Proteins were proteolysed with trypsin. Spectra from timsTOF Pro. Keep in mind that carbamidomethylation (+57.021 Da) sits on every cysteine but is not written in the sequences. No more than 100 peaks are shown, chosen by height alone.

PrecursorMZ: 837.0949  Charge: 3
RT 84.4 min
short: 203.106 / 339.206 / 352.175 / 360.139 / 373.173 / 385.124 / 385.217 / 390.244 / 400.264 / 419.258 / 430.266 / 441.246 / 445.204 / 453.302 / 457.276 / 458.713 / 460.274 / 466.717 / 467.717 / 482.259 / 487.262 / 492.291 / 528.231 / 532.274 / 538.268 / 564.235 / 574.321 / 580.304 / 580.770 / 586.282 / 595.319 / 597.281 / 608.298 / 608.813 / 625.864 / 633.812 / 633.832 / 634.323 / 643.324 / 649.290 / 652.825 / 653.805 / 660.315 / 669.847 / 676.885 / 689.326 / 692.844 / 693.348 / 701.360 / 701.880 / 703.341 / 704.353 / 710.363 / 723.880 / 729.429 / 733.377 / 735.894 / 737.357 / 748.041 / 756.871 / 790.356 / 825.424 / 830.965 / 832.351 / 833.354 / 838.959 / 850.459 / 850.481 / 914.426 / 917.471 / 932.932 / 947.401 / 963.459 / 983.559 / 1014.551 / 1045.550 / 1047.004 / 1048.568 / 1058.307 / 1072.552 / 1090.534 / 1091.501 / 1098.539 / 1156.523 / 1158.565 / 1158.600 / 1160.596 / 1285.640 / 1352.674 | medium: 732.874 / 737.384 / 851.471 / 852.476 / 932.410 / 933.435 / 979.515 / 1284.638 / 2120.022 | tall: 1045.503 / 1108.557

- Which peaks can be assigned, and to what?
  1045.503 = b9+; 1108.557 = y9+; 932.410 = b8+; 737.384 = y6+; 979.515 = y8+; 732.874 = y13++; 1284.638 = b12-H2O+; 723.880 = y13-H2O++; 1285.640 = b12-H2O+ isotope; 460.274 = y4+; 733.377 = y13++ isotope; 914.426 = b8-H2O+; 466.717 = b8++; 701.360 = b13++; 574.321 = y5+; 595.319 = y10-H2O++; 850.459 = y7+; 643.324 = b12-NH3++; 203.106 = a2+; 608.298 = b11++; 1090.534 = y9-H2O+; 693.348 = b13-NH3++ isotope; 838.959 = y15++; 1158.600 = b10+; 692.844 = b13-NH3++; 360.139 = internal TEE; 756.871 = b14-H2O++; 373.173 = internal EDK

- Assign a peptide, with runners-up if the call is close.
  TEDKTEEVIIGSVEELYNAIEK
ID confidence: 99%
Alternatives: n/a

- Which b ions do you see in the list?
  b8, b9, b10, b11 and b13.